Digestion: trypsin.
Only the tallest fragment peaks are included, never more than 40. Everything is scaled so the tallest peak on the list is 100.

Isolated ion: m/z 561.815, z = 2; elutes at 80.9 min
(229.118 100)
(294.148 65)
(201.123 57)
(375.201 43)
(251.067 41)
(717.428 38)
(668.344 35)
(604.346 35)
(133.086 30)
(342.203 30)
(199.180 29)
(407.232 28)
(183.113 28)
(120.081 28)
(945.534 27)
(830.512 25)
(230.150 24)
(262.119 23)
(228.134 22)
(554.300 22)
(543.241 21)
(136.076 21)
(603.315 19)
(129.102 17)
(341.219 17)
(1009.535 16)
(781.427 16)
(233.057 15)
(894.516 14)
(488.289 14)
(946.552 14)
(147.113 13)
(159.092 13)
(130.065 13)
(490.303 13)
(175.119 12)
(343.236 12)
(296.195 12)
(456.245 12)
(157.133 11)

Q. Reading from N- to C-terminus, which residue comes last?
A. Lysine [K].

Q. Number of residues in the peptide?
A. Residue count: 9.

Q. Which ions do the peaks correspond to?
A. 147.113 (y1 +K); 294.148 (y2 +M(+15.99)); 407.232 (y3 +I); 554.300 (y4 +F); 668.344 (y5 +N); 781.427 (y6 +L); 894.516 (y7 +L); 1009.535 (y8 +D); 229.118 (b2 +ID); 342.203 (b3 +L); 129.102 (y1-18); 230.150 (y2-64); 343.236 (y3-64); 490.303 (y4-64); 604.346 (y5-64); 717.428 (y6-64); 830.512 (y7-64); 945.534 (y8-64); 201.123 (a2); 228.134 (int(LN)); 262.119 (int(NF)); 341.219 (int(LLN)); 375.201 (int(LNF)); 456.245 (int(DLLN)); 488.289 (int(LLNF)); 120.081 (imm. F)

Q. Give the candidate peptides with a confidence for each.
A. IDLLNFIM(+15.99)K (0.99)

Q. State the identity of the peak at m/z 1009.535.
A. The identity of the m/z 1009.535 peak is y8: the last 8 residues (DLLNFIMK), charge 1+.

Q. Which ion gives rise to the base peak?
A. The identity of the m/z 229.118 peak is b2: the first 2 residues (ID), charge 1+.

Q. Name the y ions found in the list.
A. y1, y2, y3, y4, y5, y6, y7 and y8.

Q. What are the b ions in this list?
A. b2 and b3.